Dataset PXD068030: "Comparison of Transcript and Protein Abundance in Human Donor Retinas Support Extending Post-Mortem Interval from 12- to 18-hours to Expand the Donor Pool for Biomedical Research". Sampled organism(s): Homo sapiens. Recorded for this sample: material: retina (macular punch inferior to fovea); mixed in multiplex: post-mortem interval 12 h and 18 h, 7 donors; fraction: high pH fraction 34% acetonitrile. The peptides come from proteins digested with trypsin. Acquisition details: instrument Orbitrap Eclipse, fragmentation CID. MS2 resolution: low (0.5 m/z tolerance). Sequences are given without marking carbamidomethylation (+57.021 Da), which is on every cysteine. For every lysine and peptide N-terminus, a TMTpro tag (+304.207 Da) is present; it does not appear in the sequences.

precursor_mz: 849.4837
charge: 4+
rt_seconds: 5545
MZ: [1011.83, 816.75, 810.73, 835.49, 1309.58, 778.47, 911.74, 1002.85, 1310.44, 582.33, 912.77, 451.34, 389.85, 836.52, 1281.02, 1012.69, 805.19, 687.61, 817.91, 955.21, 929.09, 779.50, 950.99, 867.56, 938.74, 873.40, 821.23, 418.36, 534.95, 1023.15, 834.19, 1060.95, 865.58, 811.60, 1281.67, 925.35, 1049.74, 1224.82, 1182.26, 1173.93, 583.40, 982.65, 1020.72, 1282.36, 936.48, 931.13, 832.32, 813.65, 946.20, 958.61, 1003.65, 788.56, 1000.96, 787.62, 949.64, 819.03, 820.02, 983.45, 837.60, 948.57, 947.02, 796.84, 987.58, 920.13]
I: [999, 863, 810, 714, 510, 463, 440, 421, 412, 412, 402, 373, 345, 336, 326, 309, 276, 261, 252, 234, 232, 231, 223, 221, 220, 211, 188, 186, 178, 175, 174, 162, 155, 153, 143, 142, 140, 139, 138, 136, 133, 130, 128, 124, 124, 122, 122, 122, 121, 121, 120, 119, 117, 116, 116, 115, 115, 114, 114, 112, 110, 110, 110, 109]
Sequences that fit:
* AIHTPLMPNQSIDVSLPLNTLGPVMK (prob. 0.99)
Modifications: only the fixed ones; Chemical formula: C140[13C]14H258N34[15N]4O42S2; Precursor error: +1.3 ppm; Share of listed intensity explained: 45%; Bonds covered: 11 of 25; Protein match: AP-2 complex subunit beta (AP2B1, P63010); Location: 771-796; Neutral mass: 3393.906 Da; Peptide ends: one end was not made by the enzyme; Order not fixed by the main ion series: A1-M7, P8-S11, I12-V14, P17-N19, P23-V24
What each peak is: 451.34 = y1+; 582.33 = y2+; 778.47 = y4+; 389.85 = y4++; 835.49 = y5+; 418.36 = y5++; 948.57 = y6+; 687.61 = y10++; 787.62 = y12++; 950.99 = y15++; 534.95 = b7++; 911.74 = b14++; 955.21 = b15++; 1011.83 = b16++; 1173.93 = b19++; 1281.02 = b21++; 1309.58 = b22++; 946.20 = b15-H2O++; 1049.74 = y7+ or y17-H2O++; 583.40 = y2+ M+1; 779.50 = y4+ M+1; 836.52 = y5+ M+1